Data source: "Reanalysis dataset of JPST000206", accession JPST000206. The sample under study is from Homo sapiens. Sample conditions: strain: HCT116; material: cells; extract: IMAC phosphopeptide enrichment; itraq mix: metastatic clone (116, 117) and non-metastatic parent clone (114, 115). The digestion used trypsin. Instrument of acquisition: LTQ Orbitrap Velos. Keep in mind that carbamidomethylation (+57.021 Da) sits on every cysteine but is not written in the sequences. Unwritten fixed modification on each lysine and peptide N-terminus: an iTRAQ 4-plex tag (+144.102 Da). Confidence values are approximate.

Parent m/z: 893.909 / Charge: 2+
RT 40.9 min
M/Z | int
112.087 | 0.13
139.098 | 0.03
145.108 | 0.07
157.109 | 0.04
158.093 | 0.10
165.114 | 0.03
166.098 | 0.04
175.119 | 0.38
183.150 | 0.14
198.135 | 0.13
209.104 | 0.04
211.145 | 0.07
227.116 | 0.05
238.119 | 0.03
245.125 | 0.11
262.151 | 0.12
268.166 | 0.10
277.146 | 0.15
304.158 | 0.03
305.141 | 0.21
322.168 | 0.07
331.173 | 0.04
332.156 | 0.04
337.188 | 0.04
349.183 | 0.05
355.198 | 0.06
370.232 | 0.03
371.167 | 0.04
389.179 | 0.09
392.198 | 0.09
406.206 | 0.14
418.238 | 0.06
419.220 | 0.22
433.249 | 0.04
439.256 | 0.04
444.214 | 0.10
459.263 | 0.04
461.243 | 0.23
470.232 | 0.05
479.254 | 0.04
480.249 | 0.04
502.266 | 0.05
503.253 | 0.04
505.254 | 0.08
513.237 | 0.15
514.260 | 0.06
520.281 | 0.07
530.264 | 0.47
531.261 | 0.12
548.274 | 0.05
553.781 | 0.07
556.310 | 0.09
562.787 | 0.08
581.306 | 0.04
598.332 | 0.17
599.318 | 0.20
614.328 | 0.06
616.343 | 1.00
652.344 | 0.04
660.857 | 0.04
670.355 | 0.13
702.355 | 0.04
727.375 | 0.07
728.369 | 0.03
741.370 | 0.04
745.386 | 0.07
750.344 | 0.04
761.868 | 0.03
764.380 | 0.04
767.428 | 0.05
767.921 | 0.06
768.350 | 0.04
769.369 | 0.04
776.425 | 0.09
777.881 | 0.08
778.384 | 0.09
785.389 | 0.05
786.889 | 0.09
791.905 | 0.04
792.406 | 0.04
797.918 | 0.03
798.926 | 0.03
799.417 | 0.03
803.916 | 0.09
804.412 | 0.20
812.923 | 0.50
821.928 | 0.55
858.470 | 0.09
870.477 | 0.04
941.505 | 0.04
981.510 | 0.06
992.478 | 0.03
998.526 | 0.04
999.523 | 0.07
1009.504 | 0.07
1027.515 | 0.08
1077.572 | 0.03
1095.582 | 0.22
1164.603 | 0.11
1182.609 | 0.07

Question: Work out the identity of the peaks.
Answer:
| m/z | ion |
|---|---|
| 175.12 | y1 +R |
| 262.15 | y2 +S |
| 349.18 | y3 +S |
| 406.21 | y4 +G |
| 616.34 | y6 +PL |
| 745.39 | y7 +E |
| 858.47 | y8 +L |
| 503.25 | y9^2 +M(ox) |
| 305.14 | b1 +C |
| 461.24 | b2 +R |
| 157.11 | y1-H2O |
| 158.09 | y1-NH3 |
| 245.13 | y2-NH3 |
| 331.17 | y3-H2O |
| 332.16 | y3-NH3 |
| 389.18 | y4-NH3 |
| 502.27 | y5-NH3 |
| 598.33 | y6-H2O |
| 599.32 | y6-NH3 |
| 727.38 | y7-H2O |
| 941.51 | y9-CH4SO |
| 998.53 | y10-CH4SO |
| 1095.58 | y11-CH4SO |
| 444.21 | b2-NH3 |
| 530.26 | b3-H3PO4 |
| 277.15 | a1 |
| 433.25 | a2 |
| 183.15 | internal PL-CO |
| 211.15 | internal PL |
| 268.17 | internal PLG |
| 355.20 | internal PLGS |
| 112.09 | Imm-R-NH3 |
| 145.11 | cleaved tag |
| 531.26 | b3-H3PO4 M+1 |
| 728.37 | y7-H2O M+1 |

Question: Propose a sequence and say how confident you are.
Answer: CRS(ph)PGM(ox)LEPLGSSR, 99%

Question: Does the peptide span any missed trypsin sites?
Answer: The sequence shows 1: after R2.